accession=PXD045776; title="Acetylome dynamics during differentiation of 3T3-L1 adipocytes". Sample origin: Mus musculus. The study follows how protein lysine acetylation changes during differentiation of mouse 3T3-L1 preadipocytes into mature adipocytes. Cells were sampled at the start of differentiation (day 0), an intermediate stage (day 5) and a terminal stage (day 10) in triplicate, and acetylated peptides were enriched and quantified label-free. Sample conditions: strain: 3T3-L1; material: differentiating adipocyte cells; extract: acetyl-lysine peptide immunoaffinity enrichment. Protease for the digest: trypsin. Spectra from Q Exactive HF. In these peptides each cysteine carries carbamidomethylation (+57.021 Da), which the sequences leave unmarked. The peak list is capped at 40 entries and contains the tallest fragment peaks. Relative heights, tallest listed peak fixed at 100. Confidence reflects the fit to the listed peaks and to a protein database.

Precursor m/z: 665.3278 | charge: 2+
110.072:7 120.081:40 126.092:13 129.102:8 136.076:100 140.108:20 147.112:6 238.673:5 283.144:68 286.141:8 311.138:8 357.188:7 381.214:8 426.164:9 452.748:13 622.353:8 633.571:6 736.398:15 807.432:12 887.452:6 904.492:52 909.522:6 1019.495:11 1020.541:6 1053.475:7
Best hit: YFDPANGK[Propionyl]FSK
Posterior probability: 90%
Modifications: propionylation on K8
Formula: C63H88N14O18
Error: +0.7 ppm
Intensity explained: 79%
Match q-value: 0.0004
Protein's organism: Mus musculus
Observed mass: 1328.641 Da
Matched peaks: 120.08 imm(F), 129.10 y1-18, 136.08 imm(Y), 147.11 y1, 283.14 a2, 311.14 b2, 381.21 y3, 426.16 b3, 452.75 y8^2, 622.35 y5, 736.40 y6, 807.43 y7, 887.45 y8-17, 904.49 y8